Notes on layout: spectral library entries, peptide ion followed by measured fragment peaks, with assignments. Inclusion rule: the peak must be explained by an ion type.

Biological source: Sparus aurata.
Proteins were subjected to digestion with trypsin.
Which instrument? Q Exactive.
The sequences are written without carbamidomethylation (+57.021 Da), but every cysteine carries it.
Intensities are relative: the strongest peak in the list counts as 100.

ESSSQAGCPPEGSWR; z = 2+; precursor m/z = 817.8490
129.065	4	AG internal
157.060	7	SS-H2O internal
175.070	7	SS internal
175.118	9	y(1)
198.086	5	SQ-H2O internal
199.070	7	b(2)-H2O
216.097	6	SQ internal
217.081	7	b(2)
286.102	8	b(3)-H2O
501.191	6	b(5)-H2O
505.249	16	y(4)
572.229	8	b(6)-H2O
731.337	9	y(6)
810.384	5	y(7)-H2O
811.370	7	y(7)-NH3
828.395	100	y(7)
988.428	11	y(8)
1045.446	48	y(9)
1116.483	29	y(10)
1331.568	5	y(12)
Probability: 99%